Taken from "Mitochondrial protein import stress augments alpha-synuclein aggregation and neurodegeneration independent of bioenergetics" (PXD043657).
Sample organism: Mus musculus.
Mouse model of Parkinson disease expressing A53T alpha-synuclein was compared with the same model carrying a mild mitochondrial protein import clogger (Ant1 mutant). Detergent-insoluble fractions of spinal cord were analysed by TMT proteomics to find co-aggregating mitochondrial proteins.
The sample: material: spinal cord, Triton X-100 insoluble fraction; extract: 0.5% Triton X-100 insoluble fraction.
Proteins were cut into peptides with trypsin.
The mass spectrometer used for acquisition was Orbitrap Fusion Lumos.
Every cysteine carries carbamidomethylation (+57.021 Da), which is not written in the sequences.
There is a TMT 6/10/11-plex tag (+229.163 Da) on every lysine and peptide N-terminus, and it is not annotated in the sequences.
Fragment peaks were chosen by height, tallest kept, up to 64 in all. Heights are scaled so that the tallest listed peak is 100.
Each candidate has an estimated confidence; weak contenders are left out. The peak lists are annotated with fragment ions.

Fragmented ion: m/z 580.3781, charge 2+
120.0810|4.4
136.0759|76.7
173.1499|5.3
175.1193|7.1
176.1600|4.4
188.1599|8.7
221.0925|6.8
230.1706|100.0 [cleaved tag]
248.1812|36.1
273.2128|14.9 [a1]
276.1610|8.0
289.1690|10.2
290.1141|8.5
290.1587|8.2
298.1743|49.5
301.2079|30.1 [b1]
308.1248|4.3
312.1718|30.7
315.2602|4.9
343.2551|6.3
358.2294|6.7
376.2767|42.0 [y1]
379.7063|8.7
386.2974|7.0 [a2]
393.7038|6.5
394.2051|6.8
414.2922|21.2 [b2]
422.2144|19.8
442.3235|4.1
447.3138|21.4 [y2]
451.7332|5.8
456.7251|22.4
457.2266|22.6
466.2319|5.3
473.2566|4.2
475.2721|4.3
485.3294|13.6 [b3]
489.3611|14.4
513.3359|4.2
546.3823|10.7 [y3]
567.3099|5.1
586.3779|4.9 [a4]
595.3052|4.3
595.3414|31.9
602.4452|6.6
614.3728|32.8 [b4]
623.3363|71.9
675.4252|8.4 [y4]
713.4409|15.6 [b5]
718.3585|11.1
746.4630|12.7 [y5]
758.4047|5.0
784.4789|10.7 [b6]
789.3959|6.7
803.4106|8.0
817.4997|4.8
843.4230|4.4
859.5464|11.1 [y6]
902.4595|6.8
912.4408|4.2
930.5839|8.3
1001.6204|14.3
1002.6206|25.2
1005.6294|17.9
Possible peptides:
1. ALAEVAK, probability 0.98
PTMs: only the fixed ones; Molecular formula: C47[13C]8H96N10[15N]2O14; Calculated monoisotopic mass: 1158.7378 Da; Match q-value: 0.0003; Stretches of unproven order: none